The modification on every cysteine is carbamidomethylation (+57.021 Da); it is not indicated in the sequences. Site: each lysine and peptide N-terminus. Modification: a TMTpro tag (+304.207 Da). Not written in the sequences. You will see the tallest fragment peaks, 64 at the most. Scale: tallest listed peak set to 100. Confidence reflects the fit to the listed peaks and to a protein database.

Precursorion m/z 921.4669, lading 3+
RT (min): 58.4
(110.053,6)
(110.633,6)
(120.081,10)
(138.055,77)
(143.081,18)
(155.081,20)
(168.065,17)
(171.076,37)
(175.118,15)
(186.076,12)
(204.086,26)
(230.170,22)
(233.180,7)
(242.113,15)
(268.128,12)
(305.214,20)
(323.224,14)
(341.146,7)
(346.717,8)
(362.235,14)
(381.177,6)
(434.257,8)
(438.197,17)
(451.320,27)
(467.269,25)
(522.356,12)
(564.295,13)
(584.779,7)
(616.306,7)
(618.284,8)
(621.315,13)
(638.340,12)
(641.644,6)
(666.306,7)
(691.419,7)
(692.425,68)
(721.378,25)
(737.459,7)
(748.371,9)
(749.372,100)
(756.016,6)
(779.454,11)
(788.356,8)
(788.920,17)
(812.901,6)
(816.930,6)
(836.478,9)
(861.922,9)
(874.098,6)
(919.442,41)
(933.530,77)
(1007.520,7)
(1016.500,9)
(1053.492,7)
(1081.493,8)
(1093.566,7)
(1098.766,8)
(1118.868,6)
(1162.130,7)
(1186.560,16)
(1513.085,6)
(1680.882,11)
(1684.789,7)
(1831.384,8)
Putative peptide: GSDGQP(ox)GPP(ox)GPP(ox)GTAGFPGSP(ox)GAK, more likely than not
Measured neutral mass: 2761.379 Da
Peak identities: 451.320 y1; 522.356 y2; 692.425 y4; 346.717 y4²⁺; 779.454 y5; 836.478 y6; 933.530 y7; 467.269 y7²⁺; 788.920 y14²⁺; 1007.520 y19²⁺; 362.235 b1; 564.295 b3; 621.315 b4; 749.372 b5; 919.442 b7; 1016.500 b8; 1186.560 b10; 721.378 a5; 143.081 int. P(ox)G-CO; 155.081 int. GP; 171.076 int. P(ox)G; 242.113 int. QP(ox); 268.128 int. P(ox)GP; 381.177 int. P(ox)GPP(ox); 438.197 int. P(ox)GPP(ox)G; 120.081 imm. F; 305.214 whole tag

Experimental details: The specimen is from Homo sapiens. Digestion of the proteins employed trypsin. MS/MS on Orbitrap Exploris 480, fragmentation by HCD.